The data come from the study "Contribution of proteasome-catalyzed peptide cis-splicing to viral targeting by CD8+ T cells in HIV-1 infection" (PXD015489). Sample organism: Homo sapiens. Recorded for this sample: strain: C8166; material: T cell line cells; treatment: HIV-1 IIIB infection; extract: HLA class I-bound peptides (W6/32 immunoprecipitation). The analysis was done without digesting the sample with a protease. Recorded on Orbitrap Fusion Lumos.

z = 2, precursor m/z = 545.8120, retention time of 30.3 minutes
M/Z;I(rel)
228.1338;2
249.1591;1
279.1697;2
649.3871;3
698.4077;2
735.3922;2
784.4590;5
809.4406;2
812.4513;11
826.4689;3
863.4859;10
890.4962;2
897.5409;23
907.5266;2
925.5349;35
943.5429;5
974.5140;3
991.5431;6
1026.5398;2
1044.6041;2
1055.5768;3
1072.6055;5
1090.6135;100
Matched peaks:
- y_2, 279.1697
- y_5, 735.3922
- y_6, 863.4859
- y_7, 991.5431
- b_2, 228.1338
- b_5, 649.3871
- b_6, 812.4513
- b_7, 925.5349
- y_7-NH3, 974.5140
- b_7-H2O, 907.5266
- a_6, 784.4590
- a_7, 897.5409
- parent, 1090.6135
Assignment: VQKRHYLF - 99%
Modifications: none
Formula: C52H79N15O11
Calculated mass: 1089.6083 Da
Share of listed intensity explained: 89%
Cleavages seen: 6 of 7
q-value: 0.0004
Protein: ATP synthase peripheral stalk subunit b, mitochondrial (ATP5PB, P24539)
Position in protein: 160-167
Observed mass: 1089.609 Da
Order not fixed by the main ion series: R4-H5